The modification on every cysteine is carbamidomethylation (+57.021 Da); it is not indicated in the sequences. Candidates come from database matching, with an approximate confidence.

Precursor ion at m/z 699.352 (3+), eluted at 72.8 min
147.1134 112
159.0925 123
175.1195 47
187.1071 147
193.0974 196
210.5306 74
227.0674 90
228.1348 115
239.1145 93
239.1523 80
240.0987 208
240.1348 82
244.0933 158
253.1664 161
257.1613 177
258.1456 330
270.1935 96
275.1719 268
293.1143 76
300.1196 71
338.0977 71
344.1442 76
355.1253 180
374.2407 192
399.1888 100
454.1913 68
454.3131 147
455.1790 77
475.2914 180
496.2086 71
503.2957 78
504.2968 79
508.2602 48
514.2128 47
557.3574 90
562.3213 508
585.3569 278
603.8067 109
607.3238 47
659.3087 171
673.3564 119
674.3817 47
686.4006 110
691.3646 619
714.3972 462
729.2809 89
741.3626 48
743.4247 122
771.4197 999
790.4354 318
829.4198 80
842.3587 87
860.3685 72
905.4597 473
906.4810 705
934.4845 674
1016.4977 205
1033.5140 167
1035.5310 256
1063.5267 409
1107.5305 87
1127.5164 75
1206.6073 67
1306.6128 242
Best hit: LRLAMEGYEQDVESTVQK, probability 0.99
Chemical formula: C89H146N24O32S
Explained intensity: 69%
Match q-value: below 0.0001
Observed mass: 2095.034 Da
Peak annotations:
y1: 147.1134
y2: 275.1719
y3: 374.2407
y4: 475.2914
y5: 562.3213
y6: 691.3646
y7: 790.4354
y8: 905.4597
y9: 1033.5140
b2: 270.1935
b4: 454.3131
b5: 585.3569
b6: 714.3972
b7: 771.4197
b8: 934.4845
b9: 1063.5267
b11: 1306.6128
y2-H2O: 257.1613
y2-NH3: 258.1456
y6-H2O: 673.3564
y9-NH3: 1016.4977
y9-H2O++: 508.2602
b2-NH3: 253.1664
a5: 557.3574
a6: 686.4006
a7: 743.4247
a9: 1035.5310
internal VQ: 228.1348
internal QD: 244.0933
internal YE: 293.1143
internal DVE: 344.1442

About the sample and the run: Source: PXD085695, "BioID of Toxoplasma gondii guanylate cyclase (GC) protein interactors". The origin of the sample is Toxoplasma gondii RH. Sample conditions: strain: RH; material: tachyzoites (purified from human foreskin fibroblasts); treatment: biotin 160 µM; time: 18 h; medium: D10 medium on human foreskin fibroblasts; extract: streptavidin pull-down of biotinylated proteins, on-bead trypsin digest. The proteins underwent trypsin digestion. Which instrument? Q Exactive.